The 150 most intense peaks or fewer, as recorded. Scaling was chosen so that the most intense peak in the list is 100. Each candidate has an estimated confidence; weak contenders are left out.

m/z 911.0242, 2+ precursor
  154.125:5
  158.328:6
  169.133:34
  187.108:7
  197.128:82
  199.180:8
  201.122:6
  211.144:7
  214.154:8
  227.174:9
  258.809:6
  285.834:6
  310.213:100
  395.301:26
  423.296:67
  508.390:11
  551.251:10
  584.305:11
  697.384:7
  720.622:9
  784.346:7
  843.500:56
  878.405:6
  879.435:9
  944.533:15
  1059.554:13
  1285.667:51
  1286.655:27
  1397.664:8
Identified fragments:
843.500,y7
944.533,y8 +T
1285.667,y11 +PED
197.128,b2 +PV
310.213,b3 +I
423.296,b4 +L
169.133,a2
395.301,a4
199.180,int(IL-CO)
211.144,int(LP)
227.174,int(IL)
584.305,int(PPFLE)
Proposed peptide: PVILLPEDTPPFLELK 0.90
PTMs: none; Chemical formula: C88H141N17O24; Precursor mass error: +0.2 ppm; Matched intensity: 76%; Cleavages seen: 6 of 15; Protein match: DNA mismatch repair protein Msh6 (MSH6, P52701); Residues: 1077-1092; Stretches of unproven order: P1-V2, P6-D8, P10-K16

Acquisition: Derived from Homo sapiens. Sample details: material: cells; extract: streptavidin pull-down of biotinylated proteins. Digestion: trypsin. Mass spectrometer: Q Exactive HF. Where isotope peaks gave a fragment's charge, it was converted to its singly charged m/z.